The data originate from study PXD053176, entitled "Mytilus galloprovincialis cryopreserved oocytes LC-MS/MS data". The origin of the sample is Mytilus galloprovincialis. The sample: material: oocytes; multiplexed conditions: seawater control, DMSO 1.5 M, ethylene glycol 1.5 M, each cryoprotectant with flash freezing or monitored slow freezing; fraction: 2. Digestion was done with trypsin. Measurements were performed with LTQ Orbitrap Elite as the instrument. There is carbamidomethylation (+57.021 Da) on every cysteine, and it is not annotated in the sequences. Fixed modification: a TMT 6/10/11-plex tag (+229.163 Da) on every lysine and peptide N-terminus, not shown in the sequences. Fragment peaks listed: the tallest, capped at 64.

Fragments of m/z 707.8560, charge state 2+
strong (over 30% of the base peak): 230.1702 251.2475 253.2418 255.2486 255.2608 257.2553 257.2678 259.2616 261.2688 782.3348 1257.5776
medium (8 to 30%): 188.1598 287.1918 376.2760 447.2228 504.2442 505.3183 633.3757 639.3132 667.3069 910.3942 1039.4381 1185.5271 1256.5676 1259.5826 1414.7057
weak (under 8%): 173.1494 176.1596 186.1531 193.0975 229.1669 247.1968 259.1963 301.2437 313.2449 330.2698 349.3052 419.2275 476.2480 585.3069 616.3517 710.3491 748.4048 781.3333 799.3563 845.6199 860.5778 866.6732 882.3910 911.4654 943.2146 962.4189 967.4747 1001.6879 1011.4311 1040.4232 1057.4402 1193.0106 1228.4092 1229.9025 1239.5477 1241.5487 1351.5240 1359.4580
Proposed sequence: GCGYDQEK
How sure: very strong
Runners-up: none found
Chemical formula: C54[13C]8H97N13[15N]2O20S | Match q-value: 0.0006 | Protein: receptor protein serine/threonine kinase (MGAL_10B092902, A0A8B6GJE0) | Protein positions: 79-86 | Protein's organism: Mytilus galloprovincialis
Peak assignments: 230.1702 (tag ion), 259.1963 (a1), 287.1918 (b1), 376.2760 (y1), 419.2275 (a2), 447.2228 (b2), 476.2480 (a3), 504.2442 (b3), 505.3183 (y2), 616.3517 (y3-NH3), 633.3757 (y3), 639.3132 (a4), 667.3069 (b4), 748.4048 (y4), 782.3348 (b5), 910.3942 (b6), 911.4654 (y5), 1039.4381 (b7), 1414.7057 (precursor)